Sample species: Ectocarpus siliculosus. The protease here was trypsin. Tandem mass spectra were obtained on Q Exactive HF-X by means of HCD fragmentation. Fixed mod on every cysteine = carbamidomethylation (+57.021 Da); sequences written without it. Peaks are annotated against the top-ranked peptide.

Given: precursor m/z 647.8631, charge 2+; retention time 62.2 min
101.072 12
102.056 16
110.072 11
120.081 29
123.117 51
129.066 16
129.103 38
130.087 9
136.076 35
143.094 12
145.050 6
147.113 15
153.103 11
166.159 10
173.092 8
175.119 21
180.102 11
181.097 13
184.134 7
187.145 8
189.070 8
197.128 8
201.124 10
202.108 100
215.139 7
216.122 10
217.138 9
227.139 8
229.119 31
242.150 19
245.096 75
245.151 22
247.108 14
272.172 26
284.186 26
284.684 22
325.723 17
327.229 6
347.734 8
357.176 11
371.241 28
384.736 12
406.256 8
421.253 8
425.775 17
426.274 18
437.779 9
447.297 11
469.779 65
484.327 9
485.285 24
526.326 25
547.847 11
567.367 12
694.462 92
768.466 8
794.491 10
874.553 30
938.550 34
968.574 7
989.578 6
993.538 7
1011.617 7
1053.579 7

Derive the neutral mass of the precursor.
1293.712 Da, found by subtracting 1.00728 from the m/z and multiplying the difference by 2.

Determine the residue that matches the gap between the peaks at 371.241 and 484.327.
The spacing of 113.086 matches leucine or isoleucine (L/I), whose residue mass is 113.084.

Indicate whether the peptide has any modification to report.
Yes. To report: oxidation on M6.

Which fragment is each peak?
175.119 (y(1) +R); 272.172 (y(2) +P); 371.241 (y(3) +V); 484.327 (y(4) +I); 694.462 (y(6) +PL); 347.734 (y(6)^2+); 421.253 (y(7)^2+ +M(+15.99)); 938.550 (y(8) +P); 469.779 (y(8)^2+); 1053.579 (y(9) +D); 129.066 (b(2) +GA); 242.150 (b(3) +I); 357.176 (b(4) +D); 874.553 (y(8)-CH4SO); 437.779 (y(8)-CH4SO^2+); 989.578 (y(9)-CH4SO); 101.072 (a(2))

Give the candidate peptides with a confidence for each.
1. GAIDPM(+15.99)PLIVPR - confident

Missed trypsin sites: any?
None were missed.

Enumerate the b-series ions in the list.
b2, b3 and b4.